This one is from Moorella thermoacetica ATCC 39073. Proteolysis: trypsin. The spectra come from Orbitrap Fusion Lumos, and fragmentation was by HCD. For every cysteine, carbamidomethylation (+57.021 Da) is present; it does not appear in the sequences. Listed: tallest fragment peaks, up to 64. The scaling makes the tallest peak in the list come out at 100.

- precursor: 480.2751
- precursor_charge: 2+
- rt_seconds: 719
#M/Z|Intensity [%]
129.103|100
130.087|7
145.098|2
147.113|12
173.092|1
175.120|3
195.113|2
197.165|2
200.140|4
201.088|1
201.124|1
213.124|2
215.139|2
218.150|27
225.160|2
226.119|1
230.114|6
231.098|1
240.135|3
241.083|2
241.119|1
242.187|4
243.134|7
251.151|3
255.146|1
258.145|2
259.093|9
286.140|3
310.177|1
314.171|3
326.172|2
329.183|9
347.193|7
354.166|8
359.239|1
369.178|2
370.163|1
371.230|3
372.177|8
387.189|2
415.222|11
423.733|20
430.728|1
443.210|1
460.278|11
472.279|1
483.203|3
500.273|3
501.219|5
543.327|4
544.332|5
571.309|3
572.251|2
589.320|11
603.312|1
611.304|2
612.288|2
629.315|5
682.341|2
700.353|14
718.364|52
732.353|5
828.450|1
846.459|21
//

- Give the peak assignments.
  [(147.113, "y1"), (218.150, "y2"), (347.193, "y3"), (460.278, "y4"), (589.320, "y5"), (718.364, "y6"), (846.459, "y7"), (423.733, "y7 2+"), (242.187, "b2"), (371.230, "b3"), (500.273, "b4"), (129.103, "y1-H2O"), (130.087, "y1-NH3"), (200.140, "y2-H2O"), (201.124, "y2-NH3"), (329.183, "y3-H2O"), (571.309, "y5-H2O"), (700.353, "y6-H2O"), (828.450, "y7-H2O"), (415.222, "y7-NH3 2+"), (225.160, "b2-NH3"), (472.279, "a4"), (173.092, "int. EA-CO"), (201.088, "int. EA"), (215.139, "int. EL-CO"), (231.098, "int. EE-CO"), (240.135, "int. KE-H2O"), (241.083, "int. EE-H2O"), (243.134, "int. EL"), (258.145, "int. KE"), (259.093, "int. EE"), (314.171, "int. LEA"), (354.166, "int. EEL-H2O"), (369.178, "int. KEE-H2O"), (372.177, "int. EEL"), (387.189, "int. KEE"), (501.219, "int. EELE")]

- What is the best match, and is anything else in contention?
  IKEELEAK
How sure: 99%

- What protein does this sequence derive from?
  ATPases with chaperone activity, ATP-binding subunit (Moth_0162, Q2RM39), residues 480 to 487; the same sequence is also encoded elsewhere (other genes: 1).

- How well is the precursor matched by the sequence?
  The calculated m/z comes out at 480.2740, for an error of +2.2 ppm.